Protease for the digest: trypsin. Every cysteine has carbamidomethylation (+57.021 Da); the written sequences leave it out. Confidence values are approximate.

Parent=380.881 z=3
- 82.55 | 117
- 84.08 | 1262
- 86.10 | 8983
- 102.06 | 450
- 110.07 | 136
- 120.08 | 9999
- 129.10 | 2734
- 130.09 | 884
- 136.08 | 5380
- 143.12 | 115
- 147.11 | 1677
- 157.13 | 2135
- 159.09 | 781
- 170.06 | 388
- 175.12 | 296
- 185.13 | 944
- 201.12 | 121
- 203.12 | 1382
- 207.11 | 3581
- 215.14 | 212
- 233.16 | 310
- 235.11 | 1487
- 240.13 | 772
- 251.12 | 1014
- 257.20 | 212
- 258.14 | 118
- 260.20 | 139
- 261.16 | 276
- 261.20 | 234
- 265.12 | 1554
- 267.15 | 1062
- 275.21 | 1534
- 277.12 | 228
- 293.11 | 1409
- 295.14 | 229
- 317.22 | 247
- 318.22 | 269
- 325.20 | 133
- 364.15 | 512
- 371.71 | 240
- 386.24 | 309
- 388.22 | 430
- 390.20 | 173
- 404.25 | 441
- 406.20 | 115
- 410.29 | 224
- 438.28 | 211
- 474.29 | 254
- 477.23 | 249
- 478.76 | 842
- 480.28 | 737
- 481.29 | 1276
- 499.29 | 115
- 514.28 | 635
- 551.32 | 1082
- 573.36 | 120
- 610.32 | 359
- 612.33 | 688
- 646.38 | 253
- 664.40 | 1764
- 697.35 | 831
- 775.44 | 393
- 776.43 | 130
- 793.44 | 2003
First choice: LAYELFEKK
Reliability: very strong, 99%
PTMs: none; Formula: C55H85N11O15; Cleavages seen: 8 of 8; Measured neutral mass: 1139.621 Da; Residues whose order the peaks leave open: none
Fragment annotation: [(84.08, "Imm-K-NH3"), (86.10, "Imm-L/I"), (102.06, "Imm-E"), (120.08, "Imm-F"), (129.10, "y1-H2O+"), (130.09, "y1-NH3+"), (136.08, "Imm-Y"), (147.11, "y1+"), (157.13, "a2+"), (185.13, "b2+"), (207.11, "int AY-CO"), (233.16, "int LF-CO"), (235.11, "int AY"), (240.13, "int EK-H2O"), (257.20, "y2-H2O+"), (258.14, "int EK"), (261.16, "int LF"), (265.12, "int YE-CO"), (275.21, "y2+"), (277.12, "int FE"), (293.11, "int YE"), (364.15, "int AYE"), (386.24, "y3-H2O+"), (388.22, "y6-H2O++"), (390.20, "int ELF"), (404.25, "y3+"), (406.20, "int YEL"), (477.23, "b4+"), (478.76, "y7++"), (514.28, "y8++"), (551.32, "y4+"), (664.40, "y5+"), (775.44, "y6-H2O+"), (793.44, "y6+")]